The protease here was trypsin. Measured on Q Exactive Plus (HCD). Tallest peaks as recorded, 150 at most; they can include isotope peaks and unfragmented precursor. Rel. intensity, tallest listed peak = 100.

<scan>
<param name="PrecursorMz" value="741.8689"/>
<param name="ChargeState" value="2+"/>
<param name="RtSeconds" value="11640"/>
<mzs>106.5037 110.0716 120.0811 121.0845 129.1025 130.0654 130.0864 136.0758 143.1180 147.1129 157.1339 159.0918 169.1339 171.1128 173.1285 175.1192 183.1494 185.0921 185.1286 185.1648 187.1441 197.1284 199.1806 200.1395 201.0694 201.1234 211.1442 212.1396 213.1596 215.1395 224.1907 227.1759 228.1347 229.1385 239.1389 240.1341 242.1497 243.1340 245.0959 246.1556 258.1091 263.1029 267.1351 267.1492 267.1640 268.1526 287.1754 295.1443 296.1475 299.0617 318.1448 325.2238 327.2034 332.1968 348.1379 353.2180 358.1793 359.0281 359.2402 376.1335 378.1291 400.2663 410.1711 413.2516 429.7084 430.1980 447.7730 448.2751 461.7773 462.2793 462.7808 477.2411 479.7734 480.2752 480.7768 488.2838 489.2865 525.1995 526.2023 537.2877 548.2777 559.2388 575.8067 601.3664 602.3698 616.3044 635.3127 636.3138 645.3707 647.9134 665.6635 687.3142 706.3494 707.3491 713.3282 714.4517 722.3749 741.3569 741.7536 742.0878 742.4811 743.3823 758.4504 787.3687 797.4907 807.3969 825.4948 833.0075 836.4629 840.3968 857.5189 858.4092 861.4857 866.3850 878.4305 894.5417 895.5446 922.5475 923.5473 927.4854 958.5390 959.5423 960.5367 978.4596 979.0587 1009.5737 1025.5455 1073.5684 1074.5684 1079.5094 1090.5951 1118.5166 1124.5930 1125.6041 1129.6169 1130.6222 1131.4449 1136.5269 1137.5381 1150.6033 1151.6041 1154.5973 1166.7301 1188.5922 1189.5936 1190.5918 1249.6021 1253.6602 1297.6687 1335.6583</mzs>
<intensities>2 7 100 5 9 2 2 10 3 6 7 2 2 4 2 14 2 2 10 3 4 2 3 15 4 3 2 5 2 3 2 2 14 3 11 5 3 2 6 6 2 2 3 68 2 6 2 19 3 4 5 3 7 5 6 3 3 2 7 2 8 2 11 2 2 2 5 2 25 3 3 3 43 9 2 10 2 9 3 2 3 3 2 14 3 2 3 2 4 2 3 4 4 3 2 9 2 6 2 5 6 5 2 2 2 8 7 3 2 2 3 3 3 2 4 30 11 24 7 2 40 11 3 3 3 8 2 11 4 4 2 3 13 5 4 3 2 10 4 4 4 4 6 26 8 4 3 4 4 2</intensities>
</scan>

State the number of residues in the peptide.
12 residues.

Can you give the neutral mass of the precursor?
The neutral mass is 1481.723 Da, from (m/z − 1.00728) × 2.

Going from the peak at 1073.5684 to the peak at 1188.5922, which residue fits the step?
The step is 115.0238; aspartate (D) has residue mass 115.0269 and matches it.

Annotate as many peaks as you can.
mz,ion
120.0811,immonium F
121.0845,immonium F 13C
157.1339,int. LA-CO
175.1192,y1
185.1286,int. LA
199.1806,int. LL-CO
215.1395,int. LE-CO
227.1759,int. LL
243.1340,int. LE
245.0959,int. PM(+15.99)
246.1556,y2
263.1029,int. FD
267.1492,a2
268.1526,a2 13C
295.1443,b2
296.1475,b2 13C
358.1793,int. PM(+15.99)L
359.2402,y3
378.1291,int. FDD
410.1711,b3
447.7730,y8-CH4SO++
448.2751,y8-CH4SO++ 13C
479.7734,y8++
480.2752,y8++ 13C
480.7768,y8++ 13C2
488.2838,y4
489.2865,y4 13C
525.1995,b4
526.2023,b4 13C
537.2877,y9++
601.3664,y5
602.3698,y5 13C
714.4517,y6
797.4907,y7-CH4SO
861.4857,y7
894.5417,y8-CH4SO
895.5446,y8-CH4SO 13C
958.5390,y8
959.5423,y8 13C
1009.5737,y9-CH4SO
1073.5684,y9
1074.5684,y9 13C
1124.5930,y10-CH4SO
1125.6041,y10-CH4SO 13C
1188.5922,y10
1189.5936,y10 13C
1190.5918,y10 13C2
1335.6583,y11

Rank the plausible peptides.
FFDDPM(+15.99)LLELAR
Reliability: confident
Alternative assignments: none